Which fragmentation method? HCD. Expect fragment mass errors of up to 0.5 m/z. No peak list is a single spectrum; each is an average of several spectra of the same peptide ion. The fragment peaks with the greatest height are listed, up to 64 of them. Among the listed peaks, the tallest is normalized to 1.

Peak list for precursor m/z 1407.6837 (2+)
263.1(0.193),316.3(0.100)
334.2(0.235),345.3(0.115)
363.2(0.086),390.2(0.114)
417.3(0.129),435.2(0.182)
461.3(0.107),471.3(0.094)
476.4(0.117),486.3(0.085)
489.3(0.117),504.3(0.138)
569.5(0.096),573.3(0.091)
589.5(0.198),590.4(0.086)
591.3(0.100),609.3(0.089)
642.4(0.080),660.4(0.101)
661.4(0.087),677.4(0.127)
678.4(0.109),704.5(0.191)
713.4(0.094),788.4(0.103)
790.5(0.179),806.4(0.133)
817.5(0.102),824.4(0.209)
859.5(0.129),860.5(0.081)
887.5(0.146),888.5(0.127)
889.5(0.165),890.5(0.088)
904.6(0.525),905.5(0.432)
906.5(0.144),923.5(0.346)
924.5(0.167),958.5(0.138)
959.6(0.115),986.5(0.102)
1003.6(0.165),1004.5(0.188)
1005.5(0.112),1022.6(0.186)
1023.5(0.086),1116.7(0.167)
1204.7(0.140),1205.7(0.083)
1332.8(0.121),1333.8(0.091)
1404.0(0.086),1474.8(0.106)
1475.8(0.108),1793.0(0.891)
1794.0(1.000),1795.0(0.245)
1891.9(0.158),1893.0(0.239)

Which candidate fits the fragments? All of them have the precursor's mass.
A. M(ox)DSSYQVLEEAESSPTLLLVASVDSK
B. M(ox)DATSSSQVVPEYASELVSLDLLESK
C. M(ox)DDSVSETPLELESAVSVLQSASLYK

M(ox)DATSSSQVVPEYASELVSLDLLESK (B).

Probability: 99%
Assignments:
ion	m/z
y3+	363.2
y4+	476.4
y5+	589.5
y6+	704.5
y7+	817.5
y8+	904.6
y9+	1003.6
y10+	1116.7
y12+	1332.8
y13+	1404.0
y16+	1793.0
y17+	1891.9
b2+	263.1
b3+	334.2
b4+	435.2
b6+	609.3
b8+	824.4
b9+	923.5
b10+	1022.6
y3-H2O+	345.3
y8-NH3+	887.5
b3-H2O+	316.3
b4-H2O+	417.3
b5-H2O+	504.3
b6-H2O+	591.3
b8-H2O+	806.4
b10-H2O+	1004.5
b18-H2O+	1893.0
y5+ iso1	590.4
b9+ iso1	924.5
b10+ iso1	1023.5
y12+ iso1	1333.8
y16+ iso1	1794.0